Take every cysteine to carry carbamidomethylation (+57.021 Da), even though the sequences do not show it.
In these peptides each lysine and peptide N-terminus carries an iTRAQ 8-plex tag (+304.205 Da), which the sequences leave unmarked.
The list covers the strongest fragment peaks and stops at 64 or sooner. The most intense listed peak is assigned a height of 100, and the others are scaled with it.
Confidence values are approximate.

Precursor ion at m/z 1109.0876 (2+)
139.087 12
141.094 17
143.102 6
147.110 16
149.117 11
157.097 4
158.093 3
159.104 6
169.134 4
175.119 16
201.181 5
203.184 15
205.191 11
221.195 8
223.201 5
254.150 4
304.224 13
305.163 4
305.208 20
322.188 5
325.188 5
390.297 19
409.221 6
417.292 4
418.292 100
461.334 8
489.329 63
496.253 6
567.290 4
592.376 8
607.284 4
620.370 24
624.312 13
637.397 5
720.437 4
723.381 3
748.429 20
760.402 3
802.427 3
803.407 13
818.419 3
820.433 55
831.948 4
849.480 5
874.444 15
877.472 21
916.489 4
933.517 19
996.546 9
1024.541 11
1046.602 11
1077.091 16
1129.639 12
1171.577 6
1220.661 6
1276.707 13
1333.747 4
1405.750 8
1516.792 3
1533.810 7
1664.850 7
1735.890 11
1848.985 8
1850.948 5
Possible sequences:
1) LAMQEFM[+15.9949]ILPVGASSFR (confidence 99%)
Formula: C93[13C]7H161N24[15N]O27S2
Theoretical neutral mass: 2216.1640 Da
Mass error: -1.5 ppm
Share of listed intensity explained: 49%
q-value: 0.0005
Stretches of unproven order: L1-M3
Annotated peaks: 157.097: internal VG | 158.093: y1-NH3 | 175.119: y1 | 254.150: internal PVG | 305.163: y2-NH3 | 322.188: y2 | 325.188: internal PVGA | 409.221: y3 | 496.253: y4 | 567.290: y5 | 592.376: a3 | 607.284: y6-NH3 | 620.370: b3 | 624.312: y6 | 720.437: a4 | 723.381: y7 | 748.429: b4 | 802.427: y8-H2O | 803.407: y8-NH3 | 820.433: y8 | 849.480: a5 | 877.472: b5 | 916.489: y9-NH3 | 933.517: y9 | 996.546: a6 | 1024.541: b6 | 1046.602: y10 | 1077.091: prec-CH4SO^2 | 1129.639: y11-CH4SO | 1171.577: b7 | 1220.661: b8-CH4SO | 1276.707: y12-CH4SO | 1333.747: b9-CH4SO | 1405.750: y13-CH4SO | 1533.810: y14-CH4SO | 1664.850: y15-CH4SO | 1735.890: y16-CH4SO

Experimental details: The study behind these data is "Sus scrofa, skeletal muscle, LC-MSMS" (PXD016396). The biological source of the sample is Sus scrofa domesticus. Sample conditions: run type: fraction series; strain: Duroc x Landrace x Large White crossbred; material: longissimus dorsi skeletal muscle; multiplexed diets: control (1.31% lysine), lysine deficiency (0.83% lysine), lysine rescue, pooled reference; fraction: 14. Protease for the digest: trypsin. Note that the data were acquired on Orbitrap Fusion with HCD fragmentation.